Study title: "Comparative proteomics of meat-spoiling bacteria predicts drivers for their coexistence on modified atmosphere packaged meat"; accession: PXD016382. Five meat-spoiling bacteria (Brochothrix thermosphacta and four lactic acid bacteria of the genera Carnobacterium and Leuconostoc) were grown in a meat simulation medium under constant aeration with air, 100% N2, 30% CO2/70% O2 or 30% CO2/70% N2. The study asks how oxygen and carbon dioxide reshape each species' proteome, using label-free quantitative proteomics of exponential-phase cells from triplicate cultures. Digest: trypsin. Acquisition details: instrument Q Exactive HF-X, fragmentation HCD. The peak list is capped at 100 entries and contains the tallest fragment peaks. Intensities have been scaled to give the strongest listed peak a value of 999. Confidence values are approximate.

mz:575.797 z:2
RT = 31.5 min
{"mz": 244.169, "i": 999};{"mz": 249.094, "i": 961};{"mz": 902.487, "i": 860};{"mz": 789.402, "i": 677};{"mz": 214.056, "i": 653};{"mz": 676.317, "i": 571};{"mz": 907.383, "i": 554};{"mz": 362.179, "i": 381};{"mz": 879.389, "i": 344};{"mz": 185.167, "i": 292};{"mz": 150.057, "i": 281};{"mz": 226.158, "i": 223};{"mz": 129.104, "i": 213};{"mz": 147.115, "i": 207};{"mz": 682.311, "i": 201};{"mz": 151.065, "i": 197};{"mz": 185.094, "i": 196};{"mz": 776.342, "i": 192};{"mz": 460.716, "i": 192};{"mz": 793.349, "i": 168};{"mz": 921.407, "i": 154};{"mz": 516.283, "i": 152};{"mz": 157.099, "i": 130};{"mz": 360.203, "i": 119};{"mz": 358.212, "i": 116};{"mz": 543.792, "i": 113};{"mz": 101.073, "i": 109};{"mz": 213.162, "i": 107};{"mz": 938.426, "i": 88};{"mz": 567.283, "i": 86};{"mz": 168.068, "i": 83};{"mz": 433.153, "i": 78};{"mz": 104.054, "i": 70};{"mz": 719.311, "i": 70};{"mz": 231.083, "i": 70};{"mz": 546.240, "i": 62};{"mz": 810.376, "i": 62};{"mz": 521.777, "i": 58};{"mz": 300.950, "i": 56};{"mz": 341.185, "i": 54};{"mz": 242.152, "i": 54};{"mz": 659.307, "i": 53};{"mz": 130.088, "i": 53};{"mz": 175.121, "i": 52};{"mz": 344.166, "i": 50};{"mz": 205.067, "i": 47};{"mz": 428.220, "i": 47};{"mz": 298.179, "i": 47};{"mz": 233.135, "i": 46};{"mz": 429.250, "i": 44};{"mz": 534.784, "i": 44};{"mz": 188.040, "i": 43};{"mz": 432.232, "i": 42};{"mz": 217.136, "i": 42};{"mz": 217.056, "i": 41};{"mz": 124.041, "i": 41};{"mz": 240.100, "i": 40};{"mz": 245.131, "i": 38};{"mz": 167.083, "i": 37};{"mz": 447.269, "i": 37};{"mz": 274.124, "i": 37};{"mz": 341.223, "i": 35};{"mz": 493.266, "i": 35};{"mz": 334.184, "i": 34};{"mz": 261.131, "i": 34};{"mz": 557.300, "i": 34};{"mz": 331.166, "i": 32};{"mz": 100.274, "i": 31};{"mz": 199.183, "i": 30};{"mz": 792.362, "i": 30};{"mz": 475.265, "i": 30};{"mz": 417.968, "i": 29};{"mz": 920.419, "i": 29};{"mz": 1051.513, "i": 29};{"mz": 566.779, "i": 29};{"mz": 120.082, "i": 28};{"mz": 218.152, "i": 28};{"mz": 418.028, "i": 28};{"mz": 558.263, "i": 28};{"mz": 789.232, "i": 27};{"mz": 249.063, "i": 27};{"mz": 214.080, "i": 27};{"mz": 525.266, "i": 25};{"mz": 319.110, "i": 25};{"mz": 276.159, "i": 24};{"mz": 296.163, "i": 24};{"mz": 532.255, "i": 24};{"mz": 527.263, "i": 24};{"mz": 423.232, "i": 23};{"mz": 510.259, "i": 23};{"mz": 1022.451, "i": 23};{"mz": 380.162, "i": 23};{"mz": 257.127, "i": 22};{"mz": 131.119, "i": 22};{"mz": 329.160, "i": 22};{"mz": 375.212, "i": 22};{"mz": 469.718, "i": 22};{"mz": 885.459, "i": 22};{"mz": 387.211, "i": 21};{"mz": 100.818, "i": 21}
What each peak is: y1 +K = 147.115 | y2 +E = 276.159 | y3 +F = 423.232 | y4 +S = 510.259 | y5 +G = 567.283 | y6 +N(+0.98) = 682.311 | y7 +Q = 810.376 | y8 +Q = 938.426 | y8(2+) = 469.718 | y9 +L = 1051.513 | b2 +VL = 213.162 | b3 +Q = 341.223 | y1-H2O = 129.104 | y1-NH3 = 130.088 | y7-H2O = 792.362 | y7-NH3 = 793.349 | y8-H2O = 920.419 | y8-NH3 = 921.407 | y8-H2O(2+) = 460.716 | a2 = 185.167 | imm. Q = 101.073 | imm. F = 120.082
Proposed peptide: VLQQN(+0.98)GSFEK
Match confidence: 0.99
Molecular formula: C50H79N13O18; Calculated monoisotopic mass: 1149.5666 Da; Intensity explained: 18%; Bonds covered: 9 of 9; From protein: Polyphosphate kinase (ppk, A0AB35G0G9); Organism: Leuconostoc gelidum; Precursor neutral mass: 1149.579 Da; Order not shown by the fragments: none